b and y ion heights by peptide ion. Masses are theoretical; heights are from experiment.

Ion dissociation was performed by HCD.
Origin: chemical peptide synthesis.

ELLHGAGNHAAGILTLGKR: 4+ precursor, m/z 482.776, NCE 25
<peaks>
175.119 : 9 [y(1)]
180.621 : 2 [y(3)^2]
237.163 : 22 [y(4)^2]
243.134 : 35 [b(2)]
287.687 : 22 [y(5)^2]
303.214 : 3 [y(2)]
344.229 : 15 [y(6)^2]
356.218 : 3 [b(3)]
360.235 : 74 [y(3)]
379.568 : 20 [y(11)^3]
429.282 : 8 [y(8)^2]
436.590 : 5 [y(13)^3]
452.246 : 3 [b(14)^3]
460.269 : 5 [y(14)^3]
464.801 : 60 [y(9)^2]
465.233 : 27 [b(9)^2]
473.319 : 62 [y(4)]
479.276 : 100 [y(15)^3]
485.928 : 8 [b(15)^3]
493.277 : 13 [b(4)]
500.319 : 45 [y(10)^2]
500.752 : 24 [b(10)^2]
524.962 : 91 [y(16)^3]
536.270 : 9 [b(11)^2]
562.657 : 58 [y(17)^3]
564.781 : 45 [b(12)^2]
568.849 : 9 [y(11)^2]
574.367 : 56 [y(5)]
621.323 : 54 [b(13)^2]
677.865 : 21 [b(14)^2]
678.357 : 22 [b(7)]
687.451 : 12 [y(6)]
718.410 : 11 [y(15)^2]
728.389 : 14 [b(15)^2]
792.400 : 9 [b(8)]
857.557 : 4 [y(8)]
</peaks>

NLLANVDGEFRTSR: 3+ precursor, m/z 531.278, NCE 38
<peaks>
175.119 : 12 [y(1)]
228.134 : 21 [b(2)]
260.154 : 1 [y(4)^2]
262.151 : 3 [y(2)]
333.688 : 20 [y(5)^2]
341.218 : 13 [b(3)]
363.199 : 6 [y(3)]
426.720 : 100 [y(7)^2]
484.233 : 9 [y(8)^2]
519.300 : 1 [y(4)]
533.767 : 8 [y(9)^2]
590.789 : 23 [y(10)^2]
626.307 : 62 [y(11)^2]
666.368 : 3 [y(5)]
682.849 : 58 [y(12)^2]
739.392 : 1 [y(13)^2]
852.432 : 4 [y(7)]
967.459 : 3 [y(8)]
1066.528 : 1 [y(9)]
</peaks>

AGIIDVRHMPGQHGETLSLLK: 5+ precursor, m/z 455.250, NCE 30
<peaks>
129.066 : 14 [b(2)]
147.113 : 57 [y(1)]
187.144 : 10 [y(3)^2]
242.150 : 13 [b(3)]
260.197 : 40 [y(2)]
373.281 : 10 [y(3)]
427.238 : 12 [y(12)^3]
431.748 : 14 [b(8)^2]
460.313 : 37 [y(4)]
497.269 : 12 [b(9)^2]
499.287 : 20 [y(9)^2]
533.600 : 8 [b(15)^3]
601.661 : 44 [y(16)^3]
640.004 : 38 [y(17)^3]
640.354 : 100 [y(12)^2]
674.445 : 15 [y(6)]
677.698 : 84 [y(18)^3]
706.864 : 16 [b(13)^2]
860.509 : 20 [y(8)]
</peaks>

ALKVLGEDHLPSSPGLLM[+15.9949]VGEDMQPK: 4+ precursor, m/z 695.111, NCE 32
<peaks>
147.113 : 20 [y(1)]
185.128 : 11 [b(2)]
244.166 : 60 [y(2)]
313.223 : 5 [b(3)]
372.224 : 7 [y(3)]
412.292 : 13 [b(4)]
452.216 : 5 [y(8)^2]
482.265 : 19 [b(14)^3]
482.267 : 19 [b(9)^2]
501.272 : 6 [b(15)^3]
503.265 : 18 [y(4)]
525.376 : 6 [b(5)]
525.733 : 12 [y(9)^2]
538.809 : 11 [b(10)^2]
538.966 : 6 [b(16)^3]
576.661 : 6 [b(17)^3]
582.275 : 9 [y(10)^2]
618.292 : 17 [y(5)]
625.673 : 8 [b(18)^3]
630.851 : 7 [b(12)^2]
674.367 : 22 [b(13)^2]
722.893 : 4 [b(14)^2]
747.334 : 16 [y(6)]
751.404 : 80 [b(15)^2]
804.356 : 93 [y(7)]
807.946 : 100 [b(16)^2]
826.467 : 6 [b(8)]
864.488 : 41 [b(17)^2]
903.424 : 51 [y(8)]
938.006 : 9 [b(18)^2]
963.526 : 8 [b(9)]
1050.459 : 21 [y(9)]
1076.610 : 14 [b(10)]
</peaks>

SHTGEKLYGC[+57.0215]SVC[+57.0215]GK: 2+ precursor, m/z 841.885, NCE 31
<peaks>
147.113 : 12 [y(1)]
204.134 : 21 [y(2)]
225.098 : 100 [b(2)]
326.146 : 27 [b(3)]
364.165 : 83 [y(3)]
463.233 : 13 [y(4)]
512.210 : 20 [b(5)]
550.265 : 13 [y(5)]
640.305 : 8 [b(6)]
710.296 : 6 [y(6)]
729.839 : 28 [y(13)^2]
740.321 : 8 [b(13)^2]
753.389 : 14 [b(7)]
767.317 : 40 [y(7)]
768.832 : 6 [b(14)^2]
916.452 : 12 [b(8)]
930.381 : 29 [y(8)]
973.474 : 9 [b(9)]
1043.465 : 31 [y(9)]
1171.560 : 16 [y(10)]
1220.536 : 6 [b(11)]
1319.605 : 16 [b(12)]
1357.624 : 28 [y(12)]
1458.672 : 24 [y(13)]
</peaks>

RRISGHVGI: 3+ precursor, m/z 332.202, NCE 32
<peaks>
132.102 : 13 [y(1)]
157.108 : 2 [b(2)^2]
189.123 : 13 [y(2)]
257.166 : 2 [b(4)^2]
285.677 : 19 [b(5)^2]
288.192 : 1 [y(3)]
313.210 : 1 [b(2)]
354.207 : 100 [b(6)^2]
403.741 : 2 [b(7)^2]
426.294 : 1 [b(3)]
432.252 : 4 [b(8)^2]
513.326 : 1 [b(4)]
570.347 : 28 [b(5)]
707.406 : 5 [b(6)]
</peaks>

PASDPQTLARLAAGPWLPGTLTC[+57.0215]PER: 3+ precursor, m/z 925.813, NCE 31
<peaks>
169.097 : 34 [b(2)]
175.119 : 19 [y(1)]
256.129 : 18 [b(3)]
371.156 : 56 [b(4)]
401.214 : 8 [y(3)]
515.753 : 26 [y(9)^2]
561.245 : 5 [y(4)]
572.295 : 4 [y(10)^2]
611.333 : 4 [b(12)^2]
646.852 : 6 [b(13)^2]
662.293 : 9 [y(5)]
675.362 : 5 [b(14)^2]
775.377 : 6 [y(6)]
813.409 : 3 [y(15)^2]
816.928 : 11 [b(16)^2]
873.470 : 8 [b(17)^2]
933.446 : 12 [y(8)]
983.520 : 4 [y(18)^2]
1030.499 : 100 [y(9)]
1090.586 : 4 [y(20)^2]
1143.583 : 10 [y(10)]
1203.142 : 24 [y(22)^2]
1221.659 : 5 [b(12)]
1349.717 : 7 [b(14)]
</peaks>

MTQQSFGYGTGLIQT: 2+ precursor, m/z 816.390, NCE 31
<peaks>
120.066 : 22 [y(1)]
233.095 : 24 [b(2)]
248.124 : 100 [y(2)]
361.154 : 29 [b(3)]
361.208 : 24 [y(3)]
489.213 : 34 [b(4)]
723.313 : 19 [b(6)]
780.334 : 31 [b(7)]
943.398 : 13 [b(8)]
1101.467 : 14 [b(10)]
1158.488 : 24 [b(11)]
1271.573 : 13 [b(12)]
</peaks>

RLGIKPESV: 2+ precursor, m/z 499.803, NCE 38
<peaks>
118.086 : 9 [y(1)]
205.118 : 18 [y(2)]
270.192 : 2 [b(2)]
284.700 : 1 [b(5)^2]
327.214 : 9 [b(3)]
333.227 : 21 [b(6)^2]
334.161 : 2 [y(3)]
397.748 : 14 [b(7)^2]
431.214 : 16 [y(4)]
440.298 : 52 [b(4)]
441.264 : 6 [b(8)^2]
559.309 : 3 [y(5)]
568.393 : 100 [b(5)]
665.446 : 1 [b(6)]
729.414 : 1 [y(7)]
794.488 : 12 [b(7)]
842.498 : 1 [y(8)]
881.520 : 1 [b(8)]
</peaks>

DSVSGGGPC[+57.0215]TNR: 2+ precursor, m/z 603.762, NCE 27
<peaks>
175.119 : 2 [y(1)]
203.066 : 13 [b(2)]
289.162 : 5 [y(2)]
302.135 : 14 [b(3)]
352.661 : 2 [y(6)^2]
381.172 : 4 [y(7)^2]
389.167 : 13 [b(4)]
390.210 : 4 [y(3)]
409.682 : 5 [y(8)^2]
446.188 : 2 [b(5)]
453.198 : 20 [y(9)^2]
502.733 : 14 [y(10)^2]
546.249 : 1 [y(11)^2]
550.240 : 1 [y(4)]
560.231 : 3 [b(7)]
647.293 : 20 [y(5)]
704.314 : 17 [y(6)]
761.336 : 27 [y(7)]
817.315 : 1 [b(9)]
818.357 : 59 [y(8)]
905.389 : 100 [y(9)]
918.362 : 1 [b(10)]
1004.458 : 4 [y(10)]
</peaks>